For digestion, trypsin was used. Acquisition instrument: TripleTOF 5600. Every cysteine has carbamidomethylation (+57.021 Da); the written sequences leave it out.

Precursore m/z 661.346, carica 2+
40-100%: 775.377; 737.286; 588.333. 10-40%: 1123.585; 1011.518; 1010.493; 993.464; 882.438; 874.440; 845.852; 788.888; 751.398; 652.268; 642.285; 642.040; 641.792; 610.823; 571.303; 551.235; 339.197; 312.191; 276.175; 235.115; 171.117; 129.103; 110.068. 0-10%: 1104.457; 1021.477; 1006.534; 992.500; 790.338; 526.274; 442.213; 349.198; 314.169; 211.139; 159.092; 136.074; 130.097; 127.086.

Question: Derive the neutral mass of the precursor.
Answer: 1320.677 Da, the result of (m/z minus 1.00728) times 2.

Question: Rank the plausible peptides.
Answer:
#1 TPLQMYPAATTK, probability 99%

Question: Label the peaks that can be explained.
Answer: 588.333 (y6), 751.398 (y7 +Y), 882.438 (y8 +M), 1010.493 (y9 +Q), 1123.585 (y10 +L), 610.823 (y11^2+ +P), 312.191 (b3 +TPL), 129.103 (y1-18), 571.303 (y6-17), 992.500 (y9-18), 993.464 (y9-17), 136.074 (imm Y)

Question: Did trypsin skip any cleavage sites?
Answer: It has none.